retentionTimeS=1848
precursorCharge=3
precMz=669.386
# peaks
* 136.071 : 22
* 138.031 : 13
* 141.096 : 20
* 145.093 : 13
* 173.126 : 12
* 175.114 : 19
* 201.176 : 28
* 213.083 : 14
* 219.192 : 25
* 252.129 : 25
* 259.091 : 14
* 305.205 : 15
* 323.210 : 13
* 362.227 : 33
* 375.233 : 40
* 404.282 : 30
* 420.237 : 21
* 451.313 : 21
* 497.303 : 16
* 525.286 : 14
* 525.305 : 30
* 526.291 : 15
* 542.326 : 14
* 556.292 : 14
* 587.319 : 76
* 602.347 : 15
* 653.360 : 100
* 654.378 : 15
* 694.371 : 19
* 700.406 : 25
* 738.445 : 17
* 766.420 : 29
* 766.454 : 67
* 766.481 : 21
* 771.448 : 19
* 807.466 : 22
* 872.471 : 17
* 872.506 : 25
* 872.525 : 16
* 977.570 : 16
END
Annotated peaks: 375.233 (y3), 497.303 (a2), 525.305 (b2), 587.319 (y5), 653.360 (b3), 700.406 (y6), 766.454 (b4), 771.448 (y7), 872.471 (y8)
Suggested sequence: [iTRAQ8plex]-GYQLPATVTALPDVTR
Posterior probability: 99%
Close rivals: none in contention
Mods: an iTRAQ 8-plex tag on the N-terminus | Share of listed intensity explained: 40% | Bond coverage: 8 of 15 | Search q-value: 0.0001

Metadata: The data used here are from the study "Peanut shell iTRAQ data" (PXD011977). Source species: Arachis hypogaea. For digestion, trypsin was used. The peptides were measured on TripleTOF 5600.